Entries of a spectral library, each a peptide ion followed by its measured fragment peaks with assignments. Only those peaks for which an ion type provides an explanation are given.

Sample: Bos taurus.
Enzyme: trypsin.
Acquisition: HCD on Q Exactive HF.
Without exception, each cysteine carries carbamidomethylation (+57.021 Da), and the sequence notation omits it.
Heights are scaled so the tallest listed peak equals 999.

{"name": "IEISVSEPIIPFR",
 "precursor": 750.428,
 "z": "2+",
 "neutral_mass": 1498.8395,
 "mz": [120.081, 175.119, 215.139, 243.134, 402.213, 419.242, 425.239, 742.462, 871.504, 958.537, 1057.604, 1144.634, 1257.712],
 "intensity": [418, 227, 423, 920, 160, 385, 160, 762, 191, 999, 276, 713, 297],
 "assignment": ["immonium F", "y(1)", "a(2)", "b(2)", "y(3)-NH3", "y(3)", "b(4)-H2O", "y(6)", "y(7)", "y(8)", "y(9)", "y(10)", "y(11)"]}
Confidence in the match: very high, 99%

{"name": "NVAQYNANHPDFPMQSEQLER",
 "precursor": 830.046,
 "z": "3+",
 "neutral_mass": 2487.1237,
 "mz": [110.071, 136.075, 158.091, 175.119, 186.124, 214.118, 285.156, 761.383, 798.854, 807.369, 889.444, 1020.481, 1038.463, 1102.486, 1117.522, 1129.504, 1138.019, 1264.595, 1476.680],
 "intensity": [155, 89, 128, 971, 999, 365, 93, 154, 82, 86, 77, 104, 160, 75, 217, 86, 361, 160, 673],
 "assignment": ["immonium H", "immonium Y", "y(1)-NH3", "y(1)", "a(2)", "b(2)", "b(3)", "y(6)", "y(13)-NH3^2", "y(13)^2", "y(7)", "y(8)", "y(17)^2", "y(18)^2", "y(9)", "y(19)-NH3^2", "y(19)^2", "y(10)", "y(12)"]}
Confidence in the match: very high, 99%

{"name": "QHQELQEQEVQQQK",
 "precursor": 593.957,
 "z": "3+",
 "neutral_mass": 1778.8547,
 "mz": [110.071, 129.102, 130.086, 147.113, 228.134, 240.097, 248.114, 249.097, 257.123, 258.107, 258.144, 266.125, 275.171, 377.156, 386.205, 403.227, 505.213, 506.197, 513.277, 514.261, 523.224, 531.287, 618.297, 619.284, 630.354, 636.307, 747.343, 759.398, 764.363, 870.430, 876.390, 887.457, 1016.497],
 "intensity": [760, 379, 290, 662, 389, 547, 347, 378, 241, 536, 249, 360, 268, 287, 405, 239, 439, 999, 268, 574, 710, 651, 357, 501, 812, 935, 314, 858, 534, 420, 267, 352, 309],
 "assignment": ["immonium H", "y(1)-H2O", "y(1)-NH3", "y(1)", "internal-VQ", "internal-QE-H2O", "b(2)-H2O", "b(2)-NH3", "internal-QQ", "internal-QE", "y(2)-NH3", "b(2)", "y(2)", "b(3)-NH3", "y(3)-NH3", "y(3)", "b(4)-H2O", "b(4)-NH3", "y(4)-H2O", "y(4)-NH3", "b(4)", "y(4)", "b(5)-H2O", "b(5)-NH3", "y(5)", "b(5)", "b(6)-NH3", "y(6)", "b(6)", "y(7)-NH3", "b(7)-NH3", "y(7)", "y(8)"]}
Confidence in the match: very high, 99%

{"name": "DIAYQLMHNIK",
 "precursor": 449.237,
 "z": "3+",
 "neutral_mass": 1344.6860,
 "mz": [110.071, 129.102, 136.076, 147.112, 201.123, 229.118, 374.237, 433.733, 496.235, 511.297, 642.332, 755.417, 866.457, 883.484],
 "intensity": [57, 172, 177, 78, 999, 164, 52, 72, 43, 78, 72, 104, 73, 58],
 "assignment": ["immonium H", "y(1)-H2O", "immonium Y", "y(1)", "a(2)", "b(2)", "y(3)", "y(7)-NH3^2", "internal-LMHN", "y(4)", "y(5)", "y(6)", "y(7)-NH3", "y(7)"]}
Confidence in the match: very high, 99%

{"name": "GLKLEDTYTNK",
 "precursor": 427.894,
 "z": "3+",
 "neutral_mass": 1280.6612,
 "mz": [129.102, 130.086, 136.076, 141.102, 143.118, 147.113, 171.113, 244.131, 261.155, 282.181, 362.202, 525.266],
 "intensity": [694, 197, 599, 168, 242, 620, 89, 86, 137, 999, 219, 162],
 "assignment": ["y(1)-H2O", "y(1)-NH3", "immonium Y", "b(3)-H2O^2", "a(2)", "y(1)", "b(2)", "y(2)-NH3", "y(2)", "b(3)-NH3", "y(3)", "y(4)"]}
Confidence in the match: very high, 99%